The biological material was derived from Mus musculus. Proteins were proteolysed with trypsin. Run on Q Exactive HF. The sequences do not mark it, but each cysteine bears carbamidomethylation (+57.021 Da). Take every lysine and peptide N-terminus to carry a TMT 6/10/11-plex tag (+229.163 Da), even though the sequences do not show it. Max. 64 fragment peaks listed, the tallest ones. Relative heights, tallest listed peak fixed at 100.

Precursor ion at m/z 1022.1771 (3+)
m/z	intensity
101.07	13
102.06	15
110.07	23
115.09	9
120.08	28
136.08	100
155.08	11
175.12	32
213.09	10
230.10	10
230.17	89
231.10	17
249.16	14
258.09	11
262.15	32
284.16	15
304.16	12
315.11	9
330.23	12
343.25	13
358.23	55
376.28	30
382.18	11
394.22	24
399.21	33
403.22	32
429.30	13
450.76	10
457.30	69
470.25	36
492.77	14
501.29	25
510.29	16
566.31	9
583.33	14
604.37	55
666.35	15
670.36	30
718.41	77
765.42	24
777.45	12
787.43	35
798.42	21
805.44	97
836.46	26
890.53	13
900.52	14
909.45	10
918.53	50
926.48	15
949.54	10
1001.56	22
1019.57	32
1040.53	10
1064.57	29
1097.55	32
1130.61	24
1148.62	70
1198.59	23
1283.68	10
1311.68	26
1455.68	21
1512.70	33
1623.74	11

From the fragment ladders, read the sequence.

Given a precursor m/z of 1022.1771 and a charge of 3+, the neutral mass equals 3063.509 Da.

y ions read from the C-terminal end; the starting point is water plus a proton (19.018):
y1 175.12: +156.10 = R
y2 262.15: +87.03 = S
y3 399.21: +137.06 = H
y4 470.25: +71.04 = A
y5 583.33: +113.08 = L/I
y6 670.36: +87.03 = S
y7 798.42: +128.06 = Q
y8 926.48: +128.06 = Q
y9 1040.53: +114.05 = N
y10 1097.55: +57.02 = G
y11 1198.59: +101.04 = T
y13 1455.68: +257.09 = perhaps C(+57.02) + P, or E + Q (order unknown)
y14 1512.70: +57.02 = G
What is left from the last y ion to MH+: 1551.82 = an unread stretch

With a proton (1.007) as the starting point, the b ladder from the N-terminus reads:
b1 358.23: +357.22 = Q with the terminal +229.16
b2 457.30: +99.07 = V
b3 604.37: +147.07 = F
b4 718.41: +114.04 = N
b5 805.44: +87.03 = S
b6 918.53: +113.09 = L/I
b7 1019.57: +101.04 = T
b8 1148.62: +129.05 = E
b9 1311.68: +163.06 = Y

Joining the ladders at b 1311.68 and y 1512.70: 241.14 = perhaps L/I + Q (order unknown)

That gives QVFNSLTEY<241.14>G<257.09>TGNQQSLAHSR; these steps do not settle the rest. Read L as L or I.

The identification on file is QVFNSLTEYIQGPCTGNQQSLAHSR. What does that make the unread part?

IQ accounts for the 241.14 gap (calc. 241.143).
PC[Carbamidomethyl] accounts for the 257.09 gap (calc. 257.083).
Total: 3063.504 Da calculated, 3063.509 Da from the precursor.

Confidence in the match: 0.99
Peak assignments: [(175.12, "y1 +R"), (262.15, "y2 +S"), (399.21, "y3 +H"), (470.25, "y4 +A"), (583.33, "y5 +L"), (670.36, "y6 +S"), (798.42, "y7 +Q"), (926.48, "y8 +Q"), (1040.53, "y9 +N"), (1097.55, "y10 +G"), (1198.59, "y11 +T"), (1455.68, "y13 +PC"), (1512.70, "y14 +G"), (358.23, "b1 +Q"), (457.30, "b2 +V"), (604.37, "b3 +F"), (718.41, "b4 +N"), (805.44, "b5 +S"), (918.53, "b6 +L"), (1019.57, "b7 +T"), (1148.62, "b8 +E"), (1311.68, "b9 +Y"), (382.18, "y3-NH3"), (566.31, "y5-NH3"), (909.45, "y8-NH3"), (1623.74, "y15-NH3"), (787.43, "b5-H2O"), (900.52, "b6-H2O"), (1001.56, "b7-H2O"), (1130.61, "b8-H2O"), (330.23, "a1"), (429.30, "a2"), (777.45, "a5"), (890.53, "a6"), (1283.68, "a9"), (155.08, "int(GP)"), (213.09, "int(TE-H2O)"), (230.10, "int(PC-CO)"), (231.10, "int(TE)"), (258.09, "int(PC)"), (315.11, "int(GPC)"), (101.07, "imm(Q)"), (102.06, "imm(E)"), (110.07, "imm(H)"), (120.08, "imm(F)"), (136.08, "imm(Y)"), (230.17, "tag ion")]